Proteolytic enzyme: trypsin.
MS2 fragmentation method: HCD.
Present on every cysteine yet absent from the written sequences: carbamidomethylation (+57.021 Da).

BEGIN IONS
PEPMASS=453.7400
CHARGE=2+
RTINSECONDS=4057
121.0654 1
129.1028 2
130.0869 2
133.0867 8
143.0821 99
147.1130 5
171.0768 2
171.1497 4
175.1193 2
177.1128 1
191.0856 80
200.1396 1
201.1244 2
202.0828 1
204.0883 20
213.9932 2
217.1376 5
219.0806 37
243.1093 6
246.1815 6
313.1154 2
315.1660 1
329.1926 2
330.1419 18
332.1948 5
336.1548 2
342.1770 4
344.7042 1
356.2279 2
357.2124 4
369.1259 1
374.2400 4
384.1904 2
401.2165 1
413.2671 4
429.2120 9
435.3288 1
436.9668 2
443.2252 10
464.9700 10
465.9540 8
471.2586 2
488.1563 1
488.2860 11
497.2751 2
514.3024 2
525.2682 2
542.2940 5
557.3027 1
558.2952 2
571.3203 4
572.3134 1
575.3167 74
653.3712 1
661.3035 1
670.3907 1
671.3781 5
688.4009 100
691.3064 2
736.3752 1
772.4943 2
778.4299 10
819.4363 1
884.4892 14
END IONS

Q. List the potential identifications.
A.
  SMISNQVK: 0.99

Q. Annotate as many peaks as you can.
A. {"y1": 147.1130, "y2": 246.1815, "y3": 374.2400, "y4": 488.2860, "y5": 575.3167, "y6": 688.4009, "y6 2+": 344.7042, "y7": 819.4363, "b2": 219.0806, "b6": 661.3035, "y1-H2O": 129.1028, "y1-NH3": 130.0869, "y3-H2O": 356.2279, "y3-NH3": 357.2124, "y4-NH3": 471.2586, "y5-H2O": 557.3027, "y5-NH3": 558.2952, "y6-H2O": 670.3907, "y6-NH3": 671.3781, "y7-H2O 2+": 401.2165, "a2": 191.0856, "IS internal": 201.1244, "SN internal": 202.0828, "NQ internal": 243.1093, "ISN internal": 315.1660, "SNQ internal": 330.1419, "NQV internal": 342.1770, "SNQV internal": 429.2120, "ISNQ internal": 443.2252}

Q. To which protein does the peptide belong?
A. Complexin-4 (CPLX4, Q7Z7G2), residues 7 to 14.